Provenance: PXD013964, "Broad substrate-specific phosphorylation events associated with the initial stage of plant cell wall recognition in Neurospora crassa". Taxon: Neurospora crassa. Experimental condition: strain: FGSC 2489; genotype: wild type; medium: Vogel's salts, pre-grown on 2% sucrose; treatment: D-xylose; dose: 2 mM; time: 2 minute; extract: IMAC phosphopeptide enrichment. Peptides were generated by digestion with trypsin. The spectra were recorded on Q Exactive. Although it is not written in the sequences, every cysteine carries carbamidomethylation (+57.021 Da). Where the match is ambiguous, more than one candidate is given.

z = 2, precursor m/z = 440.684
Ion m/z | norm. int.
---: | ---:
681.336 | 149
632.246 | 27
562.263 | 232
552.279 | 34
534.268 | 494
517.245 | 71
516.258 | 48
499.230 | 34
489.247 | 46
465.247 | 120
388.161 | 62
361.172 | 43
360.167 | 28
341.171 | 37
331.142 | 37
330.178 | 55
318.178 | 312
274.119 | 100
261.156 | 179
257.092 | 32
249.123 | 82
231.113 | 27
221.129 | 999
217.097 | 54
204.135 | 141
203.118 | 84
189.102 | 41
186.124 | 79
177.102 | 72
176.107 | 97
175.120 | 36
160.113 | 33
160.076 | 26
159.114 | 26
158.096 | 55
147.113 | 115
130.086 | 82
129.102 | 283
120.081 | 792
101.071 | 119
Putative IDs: {"TFS[+79.9663]FGGGK": "99%"}
Molecular formula: C37H54N9O14P; Monoisotopic mass: 879.3528 Da; Share of listed intensity explained: 73%; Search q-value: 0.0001
Assignments:
| m/z | ion |
|---|---|
| 147.113 | y1 +K |
| 204.135 | y2 +G |
| 261.156 | y3 +G |
| 318.178 | y4 +G |
| 465.247 | y5 +F |
| 632.246 | y6 +S[+79.9663] |
| 249.123 | b2 +TF |
| 129.102 | y1-H2O |
| 130.086 | y1-NH3 |
| 186.124 | y2-H2O |
| 534.268 | y6-H3PO4 |
| 681.336 | y7-H3PO4 |
| 341.171 | y7-H3PO4++ |
| 231.113 | b2-H2O |
| 221.129 | a2 |
| 120.081 | F immonium |